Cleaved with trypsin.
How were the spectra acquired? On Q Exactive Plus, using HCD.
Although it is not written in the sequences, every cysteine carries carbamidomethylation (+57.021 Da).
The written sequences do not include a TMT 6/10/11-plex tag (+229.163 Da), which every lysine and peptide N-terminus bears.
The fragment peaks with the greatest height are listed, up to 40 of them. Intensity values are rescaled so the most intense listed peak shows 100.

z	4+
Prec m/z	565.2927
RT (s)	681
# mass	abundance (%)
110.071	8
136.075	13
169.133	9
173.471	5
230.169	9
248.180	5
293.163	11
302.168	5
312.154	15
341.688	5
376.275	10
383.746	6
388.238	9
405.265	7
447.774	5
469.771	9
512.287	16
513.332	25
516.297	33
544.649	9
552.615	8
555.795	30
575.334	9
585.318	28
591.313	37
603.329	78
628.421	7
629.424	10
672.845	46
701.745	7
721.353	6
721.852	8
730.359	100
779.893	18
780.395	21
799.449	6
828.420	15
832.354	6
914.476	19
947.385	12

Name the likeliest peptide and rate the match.
SAQSPVDYAGDRGPDHK
Assignment confidence: firm, 99%
Close rivals: none close

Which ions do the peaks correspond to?
110.071: Imm-H, 136.075: Imm-Y, 230.169: intact tag, 312.154: internal-PVD, 376.275: y1, 388.238: b2, 469.771: y6 2+, 513.332: y2, 516.297: b3, 552.615: y13 3+, 555.795: y8 2+, 575.334: a4, 585.318: b4-H2O, 591.313: y9 2+, 603.329: b4, 672.845: y10 2+, 721.353: y11-H2O 2+, 721.852: y11-H2O 2+ 13C, 730.359: y11 2+, 779.893: y12 2+, 780.395: y12 2+ 13C, 799.449: b6, 828.420: y13 2+, 914.476: b7

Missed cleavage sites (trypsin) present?
1 missed, following R12.

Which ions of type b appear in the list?
b2, b3, b4, b6 and b7.